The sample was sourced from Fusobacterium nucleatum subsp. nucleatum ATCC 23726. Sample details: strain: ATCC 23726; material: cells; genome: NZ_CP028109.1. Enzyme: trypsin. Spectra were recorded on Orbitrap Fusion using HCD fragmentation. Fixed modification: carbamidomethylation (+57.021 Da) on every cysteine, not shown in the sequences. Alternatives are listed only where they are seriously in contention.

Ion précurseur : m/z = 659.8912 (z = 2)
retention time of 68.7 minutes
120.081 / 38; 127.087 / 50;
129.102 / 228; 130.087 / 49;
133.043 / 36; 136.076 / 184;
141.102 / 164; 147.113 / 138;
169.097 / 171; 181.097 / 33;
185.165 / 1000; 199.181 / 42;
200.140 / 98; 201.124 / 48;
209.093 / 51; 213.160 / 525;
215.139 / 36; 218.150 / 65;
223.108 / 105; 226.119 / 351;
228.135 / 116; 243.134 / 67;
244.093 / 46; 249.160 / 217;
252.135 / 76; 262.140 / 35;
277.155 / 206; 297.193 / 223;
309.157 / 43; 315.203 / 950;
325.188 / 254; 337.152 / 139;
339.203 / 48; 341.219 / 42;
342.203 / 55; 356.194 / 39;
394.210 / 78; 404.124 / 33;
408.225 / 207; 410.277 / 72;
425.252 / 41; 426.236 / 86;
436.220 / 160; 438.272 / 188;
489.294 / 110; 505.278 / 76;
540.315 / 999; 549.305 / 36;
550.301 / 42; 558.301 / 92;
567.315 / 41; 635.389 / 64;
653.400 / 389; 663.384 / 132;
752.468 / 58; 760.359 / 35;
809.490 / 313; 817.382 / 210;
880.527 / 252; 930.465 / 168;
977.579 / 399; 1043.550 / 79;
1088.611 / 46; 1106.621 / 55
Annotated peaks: y1 +K at 147.11; y2 +A at 218.15; y3 +P at 315.20; y5 +PQ at 540.32; y6 +L at 653.40; y7 +V at 752.47; y8 +G at 809.49; y9 +A at 880.53; y10 +P at 977.58; y10++ at 489.29; y11 +E at 1106.62; b2 +VI at 213.16; b3 +E at 342.20; b6 +PAG at 567.32; y1-H2O at 129.10; y1-NH3 at 130.09; y2-H2O at 200.14; y2-NH3 at 201.12; y3-H2O at 297.19; y4-H2O at 425.25; y4-NH3 at 426.24; y11-H2O at 1088.61; b6-H2O at 549.31; a2 at 185.17; internal PA-CO at 141.10; internal PA at 169.10; internal IE-CO at 215.14; internal PQ at 226.12; internal AGV at 228.14; internal IE at 243.13; internal PAGV at 325.19; internal LPQ at 339.20; internal AGVL at 341.22; internal PQPA at 394.21; internal VLPQ at 438.27
Top hit: VIEPAGVLPQPAK - very strong, 99%
Mods: none; Chemical formula: C61H103N15O17; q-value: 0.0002; Protein's organism: Fusobacterium nucleatum; Observed mass: 1317.768 Da